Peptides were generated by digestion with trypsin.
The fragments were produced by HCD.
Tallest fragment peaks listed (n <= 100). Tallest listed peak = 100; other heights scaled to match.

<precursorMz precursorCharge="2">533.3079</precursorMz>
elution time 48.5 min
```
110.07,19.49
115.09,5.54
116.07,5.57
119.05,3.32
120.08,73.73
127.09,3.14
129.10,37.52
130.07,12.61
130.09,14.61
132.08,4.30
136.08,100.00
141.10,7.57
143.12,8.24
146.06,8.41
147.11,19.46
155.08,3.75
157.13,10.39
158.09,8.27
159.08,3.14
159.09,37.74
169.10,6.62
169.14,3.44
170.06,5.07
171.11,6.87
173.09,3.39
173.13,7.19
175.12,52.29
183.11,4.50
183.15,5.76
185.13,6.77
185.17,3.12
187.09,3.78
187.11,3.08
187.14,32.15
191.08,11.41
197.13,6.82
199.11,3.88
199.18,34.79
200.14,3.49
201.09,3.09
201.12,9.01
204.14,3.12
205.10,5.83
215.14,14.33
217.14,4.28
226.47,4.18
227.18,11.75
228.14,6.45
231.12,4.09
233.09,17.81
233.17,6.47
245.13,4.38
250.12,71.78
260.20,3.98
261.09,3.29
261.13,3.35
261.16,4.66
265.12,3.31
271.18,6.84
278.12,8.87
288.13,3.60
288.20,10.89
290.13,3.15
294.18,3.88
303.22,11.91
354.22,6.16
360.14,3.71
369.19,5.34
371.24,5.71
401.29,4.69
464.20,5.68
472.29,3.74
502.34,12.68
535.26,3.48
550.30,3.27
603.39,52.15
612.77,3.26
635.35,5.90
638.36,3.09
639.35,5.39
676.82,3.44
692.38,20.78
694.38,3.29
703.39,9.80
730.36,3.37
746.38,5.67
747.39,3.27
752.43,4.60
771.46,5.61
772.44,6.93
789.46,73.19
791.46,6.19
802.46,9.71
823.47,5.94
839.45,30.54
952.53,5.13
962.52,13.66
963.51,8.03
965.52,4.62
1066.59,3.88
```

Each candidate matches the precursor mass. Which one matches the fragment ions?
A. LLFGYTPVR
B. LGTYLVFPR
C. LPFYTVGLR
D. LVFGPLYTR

A
Compare the matched b and y ions: 8 for A, 3 for B, 3 for C and 2 for D.

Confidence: 99%
Fragment assignments:
120.08: immonium F
136.08: immonium Y
158.09: y1-NH3
175.12: y1
199.18: a2
227.18: b2
228.14: y4-NH3 2+
354.22: y3-NH3
371.24: y3
472.29: y4
635.35: y5
692.38: y6
839.45: y7
952.53: y8
Probably mixed in: NYWTTLIR (2+, m/z 533.79): b2 278.12, y2 288.20, y3 401.29, b3 464.20, y4 502.34, y5 603.39, y6 789.46